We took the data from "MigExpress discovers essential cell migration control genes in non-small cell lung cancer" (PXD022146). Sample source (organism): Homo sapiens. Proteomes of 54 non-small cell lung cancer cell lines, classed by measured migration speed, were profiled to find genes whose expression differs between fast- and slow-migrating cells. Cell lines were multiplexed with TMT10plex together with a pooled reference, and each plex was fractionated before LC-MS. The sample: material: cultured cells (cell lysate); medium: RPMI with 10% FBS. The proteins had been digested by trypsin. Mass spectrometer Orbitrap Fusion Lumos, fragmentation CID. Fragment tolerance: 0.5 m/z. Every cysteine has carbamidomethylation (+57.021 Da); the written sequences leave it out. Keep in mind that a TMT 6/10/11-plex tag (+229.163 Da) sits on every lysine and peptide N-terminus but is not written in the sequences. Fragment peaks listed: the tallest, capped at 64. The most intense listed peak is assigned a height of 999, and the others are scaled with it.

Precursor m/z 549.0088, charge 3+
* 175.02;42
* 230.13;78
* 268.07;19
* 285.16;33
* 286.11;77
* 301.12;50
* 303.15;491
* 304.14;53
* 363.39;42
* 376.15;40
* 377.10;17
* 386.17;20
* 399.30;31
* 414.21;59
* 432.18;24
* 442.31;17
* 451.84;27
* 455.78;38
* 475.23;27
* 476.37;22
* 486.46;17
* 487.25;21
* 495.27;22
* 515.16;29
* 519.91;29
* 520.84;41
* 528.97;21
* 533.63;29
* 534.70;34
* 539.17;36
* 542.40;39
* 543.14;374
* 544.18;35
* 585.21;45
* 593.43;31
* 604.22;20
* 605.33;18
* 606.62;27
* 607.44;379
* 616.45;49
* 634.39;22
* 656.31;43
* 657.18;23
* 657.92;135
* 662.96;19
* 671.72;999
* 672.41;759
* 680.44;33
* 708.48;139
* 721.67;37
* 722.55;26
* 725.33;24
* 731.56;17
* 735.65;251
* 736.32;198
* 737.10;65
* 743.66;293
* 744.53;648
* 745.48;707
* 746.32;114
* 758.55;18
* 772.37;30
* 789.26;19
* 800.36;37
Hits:
  AIELSLKEQR	99%
Modified residues: only the fixed ones
Calculated mass: 1643.9976 Da
Matched intensity: 36%
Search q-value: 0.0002
Protein match: Signal transducing adapter molecule 1 (STAM, Q92783)
Protein positions: 179-188
Observed mass: 1644.005 Da
Assignments:
175.02,y1
286.11,y2-NH3
301.12,b1
303.15,y2
414.21,b2
432.18,y3
451.84,y5++
495.27,y6++
607.44,b7++
616.45,y8++
656.31,b4
657.18,b4 isotope
671.72,b8++
725.33,b5-H2O
735.65,b9++
772.37,y4-NH3